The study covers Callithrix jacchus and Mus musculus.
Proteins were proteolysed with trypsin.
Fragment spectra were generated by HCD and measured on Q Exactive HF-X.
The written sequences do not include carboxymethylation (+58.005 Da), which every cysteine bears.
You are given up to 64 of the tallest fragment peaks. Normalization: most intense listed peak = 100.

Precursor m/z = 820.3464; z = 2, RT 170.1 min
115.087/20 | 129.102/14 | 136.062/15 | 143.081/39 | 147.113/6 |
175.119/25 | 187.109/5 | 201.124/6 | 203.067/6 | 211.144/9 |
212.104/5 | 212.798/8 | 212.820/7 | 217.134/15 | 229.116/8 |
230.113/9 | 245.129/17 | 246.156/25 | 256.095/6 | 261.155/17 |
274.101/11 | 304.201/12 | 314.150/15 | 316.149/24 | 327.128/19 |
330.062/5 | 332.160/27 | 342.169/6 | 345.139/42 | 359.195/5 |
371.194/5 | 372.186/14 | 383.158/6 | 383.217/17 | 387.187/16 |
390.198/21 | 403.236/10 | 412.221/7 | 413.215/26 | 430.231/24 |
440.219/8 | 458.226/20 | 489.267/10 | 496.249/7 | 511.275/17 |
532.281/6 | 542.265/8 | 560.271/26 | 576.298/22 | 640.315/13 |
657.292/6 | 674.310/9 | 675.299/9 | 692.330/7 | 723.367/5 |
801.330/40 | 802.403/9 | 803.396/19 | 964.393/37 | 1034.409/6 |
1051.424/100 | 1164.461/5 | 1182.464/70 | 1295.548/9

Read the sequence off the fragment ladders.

The precursor at m/z 820.3464, charge 2+, has a neutral mass of 1638.678 Da.

Reading the y ions from the C-terminus, with water plus a proton (19.018) as the start:
y1 175.119: +156.101 = R
y2 246.156: +71.037 = A
y3 383.217: +137.061 = H
y4 511.275: +128.058 = Q
y5 640.315: +129.040 = E
y6 801.330: +161.015 = C(+58.01)
y7 964.393: +163.063 = Y
y8 1051.424: +87.031 = S
y9 1182.464: +131.040 = M
y10 1295.548: +113.084 = L/I
End of the y ladder to MH+: 344.14 = residues not identified by this step

b series, N-terminal end first, starting from the mass of a proton (1.007):
b2 143.081: +142.074 = a gap consistent with A + A
b3 230.113: +87.032 = S
b4 345.139: +115.026 = D
b5 458.226: +113.087 = L/I

From these steps alone: [142.074]SDLMSYCEQHAR. Leu and Ile weigh the same, so both are written L.

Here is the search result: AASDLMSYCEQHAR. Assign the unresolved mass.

142.074: AA, 142.074 by calculation
Its calculated mass is 1638.677 Da, and the precursor gives 1638.678.

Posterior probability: 0.99
What each peak is:
115.087 a2
143.081 b2
175.119 y1
201.124 internal DL-28
203.067 internal SD
212.104 b3-18
217.134 internal LM-28
229.116 internal DL
230.113 b3
245.129 internal LM
246.156 y2
256.095 internal ASD-18
274.101 internal ASD
316.149 internal SDL
327.128 b4-18
345.139 b4
383.217 y3
387.187 internal ASDL
430.231 a5
458.226 b5
511.275 y4
640.315 y5
801.330 y6
964.393 y7
1051.424 y8
1164.461 y9-18
1182.464 y9
1295.548 y10